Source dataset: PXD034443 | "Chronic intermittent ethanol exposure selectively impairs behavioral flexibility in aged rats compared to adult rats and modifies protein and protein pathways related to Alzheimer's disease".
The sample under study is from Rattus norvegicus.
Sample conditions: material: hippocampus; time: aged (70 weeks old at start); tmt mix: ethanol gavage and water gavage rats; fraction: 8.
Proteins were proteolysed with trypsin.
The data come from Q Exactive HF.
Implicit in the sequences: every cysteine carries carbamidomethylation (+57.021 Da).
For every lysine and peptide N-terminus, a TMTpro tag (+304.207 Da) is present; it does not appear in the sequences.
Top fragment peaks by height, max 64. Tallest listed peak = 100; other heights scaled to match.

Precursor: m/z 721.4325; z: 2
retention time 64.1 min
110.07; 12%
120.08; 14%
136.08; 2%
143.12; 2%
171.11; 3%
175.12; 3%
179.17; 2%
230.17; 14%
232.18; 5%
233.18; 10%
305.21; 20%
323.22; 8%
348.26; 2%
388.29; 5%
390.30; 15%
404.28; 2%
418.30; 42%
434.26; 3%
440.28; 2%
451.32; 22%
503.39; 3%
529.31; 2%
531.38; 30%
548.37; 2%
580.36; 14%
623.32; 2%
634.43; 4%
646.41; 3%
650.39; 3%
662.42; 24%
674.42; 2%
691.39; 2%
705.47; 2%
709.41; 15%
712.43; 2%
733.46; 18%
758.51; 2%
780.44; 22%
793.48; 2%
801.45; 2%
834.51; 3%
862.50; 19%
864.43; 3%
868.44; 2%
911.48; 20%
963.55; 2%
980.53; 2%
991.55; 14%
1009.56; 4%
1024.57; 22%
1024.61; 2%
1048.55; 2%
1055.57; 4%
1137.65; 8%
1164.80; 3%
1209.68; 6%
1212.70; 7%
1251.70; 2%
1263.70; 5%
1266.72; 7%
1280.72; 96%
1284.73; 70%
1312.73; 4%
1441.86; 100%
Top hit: LLMAEEK, probability 0.50; else LIMAEEK, probability 0.50
I/L variants: identical fragment masses.
Observed mass: 1440.850 Da
Peak assignments (top candidate): 1441.86: prec, 418.30: b1, 531.38: b2, 662.42: b3, 451.32: y1, 780.44: y4, 1024.57: y6, 305.21: whole tag, 911.48: y5, 862.50: b5, 733.46: b4, 390.30: a1, 709.41: y3, 991.55: b6, 580.36: y2, 634.43: a3, 503.39: a2, 834.51: a5, 963.55: a6, 691.39: y3-H2O, 712.43: prec-H2O++, 705.47: a4